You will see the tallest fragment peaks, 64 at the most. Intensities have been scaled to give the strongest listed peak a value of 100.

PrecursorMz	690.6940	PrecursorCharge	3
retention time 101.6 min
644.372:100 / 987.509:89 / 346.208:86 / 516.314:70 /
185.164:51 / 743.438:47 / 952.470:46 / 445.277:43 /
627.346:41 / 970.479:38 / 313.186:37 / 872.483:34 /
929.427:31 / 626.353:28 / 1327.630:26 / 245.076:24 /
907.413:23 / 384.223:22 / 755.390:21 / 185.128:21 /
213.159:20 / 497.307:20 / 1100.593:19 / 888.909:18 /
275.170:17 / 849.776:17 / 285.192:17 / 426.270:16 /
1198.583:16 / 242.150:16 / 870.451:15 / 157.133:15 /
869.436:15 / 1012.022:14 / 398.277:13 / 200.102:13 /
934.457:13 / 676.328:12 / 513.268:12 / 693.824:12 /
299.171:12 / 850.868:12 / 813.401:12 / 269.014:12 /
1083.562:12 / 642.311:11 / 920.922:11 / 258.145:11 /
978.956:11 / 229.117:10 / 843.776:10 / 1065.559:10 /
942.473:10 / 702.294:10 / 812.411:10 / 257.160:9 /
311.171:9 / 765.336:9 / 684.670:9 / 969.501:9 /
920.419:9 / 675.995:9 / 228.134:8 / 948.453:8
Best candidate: IAGALAEEGGTLDEVQAVAQK
Probability: 99%
Mass error: -1.9 ppm
Intensity explained: 72%
Bonds covered: 18 of 20
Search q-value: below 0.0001
Organism: Enterocloster hominis
Peaks accounted for:
mz,ion
157.133,a_2
185.128,b_2
200.102,QA internal
228.134,VQ internal
229.117,LD internal
242.150,b_3
245.076,DE internal
257.160,y_2-18
258.145,y_2-17
275.170,y_2
285.192,a_4
299.171,VQA internal
313.186,b_4
346.208,y_3
398.277,a_5
426.270,b_5
445.277,y_4
497.307,b_6
516.314,y_5
626.353,b_7
627.346,y_6-17
644.372,y_6
743.438,y_7
755.390,b_8
812.411,b_9
869.436,b_10
870.451,y_17-18(2+)
872.483,y_8
952.470,b_11-18
969.501,y_9-18
970.479,b_11
987.509,y_9
1065.559,b_12-18
1083.562,b_12
1100.593,y_10
1198.583,b_13
1327.630,b_14

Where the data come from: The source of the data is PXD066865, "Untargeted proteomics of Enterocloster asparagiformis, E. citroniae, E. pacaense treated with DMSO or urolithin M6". Conditions of this sample: material: cell lysate; treatment: vehicle (DMSO); time: 4 h. Proteolysis: trypsin. Tandem mass spectra were obtained on Orbitrap Fusion.